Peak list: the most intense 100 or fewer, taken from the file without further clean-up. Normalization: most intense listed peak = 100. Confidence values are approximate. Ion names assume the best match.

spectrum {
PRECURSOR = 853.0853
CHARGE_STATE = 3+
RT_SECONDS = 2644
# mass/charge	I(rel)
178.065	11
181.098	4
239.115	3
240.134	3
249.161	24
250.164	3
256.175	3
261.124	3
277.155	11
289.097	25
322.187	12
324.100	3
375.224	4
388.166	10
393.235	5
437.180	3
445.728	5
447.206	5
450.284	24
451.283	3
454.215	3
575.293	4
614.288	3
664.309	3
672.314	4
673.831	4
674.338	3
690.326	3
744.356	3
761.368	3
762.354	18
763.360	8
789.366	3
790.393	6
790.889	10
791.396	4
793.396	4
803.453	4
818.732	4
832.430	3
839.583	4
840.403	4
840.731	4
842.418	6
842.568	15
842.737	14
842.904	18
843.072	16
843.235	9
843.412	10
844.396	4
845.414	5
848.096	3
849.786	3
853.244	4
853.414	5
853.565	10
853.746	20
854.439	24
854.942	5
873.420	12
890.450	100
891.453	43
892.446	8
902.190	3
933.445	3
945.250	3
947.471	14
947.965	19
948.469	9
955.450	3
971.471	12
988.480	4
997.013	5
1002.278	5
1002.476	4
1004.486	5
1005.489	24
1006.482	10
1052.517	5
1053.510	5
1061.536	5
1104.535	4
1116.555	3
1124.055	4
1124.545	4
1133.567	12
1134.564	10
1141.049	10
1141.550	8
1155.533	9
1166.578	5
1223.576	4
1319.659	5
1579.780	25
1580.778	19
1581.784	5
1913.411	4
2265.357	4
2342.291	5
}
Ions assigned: y3 = 450.284; y6 = 793.396; y7 = 890.450; y7(2+) = 445.728; y8 = 1005.489; y9 = 1133.567; y10 = 1319.659; y12 = 1579.780; y12(2+) = 790.393; y15(2+) = 947.471; y16(2+) = 997.013; y18(2+) = 1141.049; b2 = 277.155; b3 = 437.180; b5 = 664.309; y7-17 = 873.420; y9-17 = 1116.555; y16-17(2+) = 988.480; y17-17(2+) = 1052.517; a2 = 249.161; int PY = 261.124; int C[Carbamidomethyl]Q = 289.097; int YC[Carbamidomethyl] = 324.100; int C[Carbamidomethyl]QV = 388.166; int PYW = 447.206; int PYWKD = 690.326; a2 13C = 250.164; y3 13C = 451.283; y12(2+) 13C = 790.889; y12(2+) 13C2 = 791.396; y7 13C = 891.453; y15(2+) 13C = 947.965; y15(2+) 13C2 = 948.469; y9 13C = 1134.564; y18(2+) 13C = 1141.550; y12 13C = 1580.778; y12 13C2 = 1581.784
Candidates, best first:
#1 IYC[Carbamidomethyl]QVGEKPYWKDPNNDFRK (confidence 0.99)
Chemical formula: C116H169N31O33S
Calculated monoisotopic mass: 2556.2220 Da
Mass error: +4.7 ppm
Matched intensity: 54%
Bonds covered: 11 of 19
Source protein: Thioredoxin domain-containing protein 17 (TXNDC17, Q9BRA2)
Residues: 67-86
Neutral mass: 2556.234 Da

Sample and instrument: Species of origin: Homo sapiens. Recorded for this sample: material: cultured colon cancer cells; method: Q Exactive LC-MS/MS. MS/MS fragmentation: HCD.